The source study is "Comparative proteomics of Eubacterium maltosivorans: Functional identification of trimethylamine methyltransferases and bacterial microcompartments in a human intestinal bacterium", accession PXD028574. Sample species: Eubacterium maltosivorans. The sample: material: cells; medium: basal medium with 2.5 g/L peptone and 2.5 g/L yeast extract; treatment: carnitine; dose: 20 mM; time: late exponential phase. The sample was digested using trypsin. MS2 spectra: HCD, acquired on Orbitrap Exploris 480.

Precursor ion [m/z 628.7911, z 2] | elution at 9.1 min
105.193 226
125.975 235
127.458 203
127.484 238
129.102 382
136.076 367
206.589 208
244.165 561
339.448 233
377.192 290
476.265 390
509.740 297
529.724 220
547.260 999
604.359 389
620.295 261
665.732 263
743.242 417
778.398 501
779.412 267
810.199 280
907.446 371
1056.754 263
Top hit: YGEEC(+71.04)KVAMR (good)
PTMs: propionamide on C5; Chemical formula: C52H85N15O17S2; Calculated mass: 1255.5689 Da; Error: -1.0 ppm; Backbone bonds with an ion: 6 of 9; Stretches of unproven order: G2-E3, A8-R10
Fragment assignments:
y3 377.192
y4 476.265
y5 604.359
y6 778.398
y7 907.446
y9(2+) 547.260
y8-H2O(2+) 509.740
imm. Y 136.076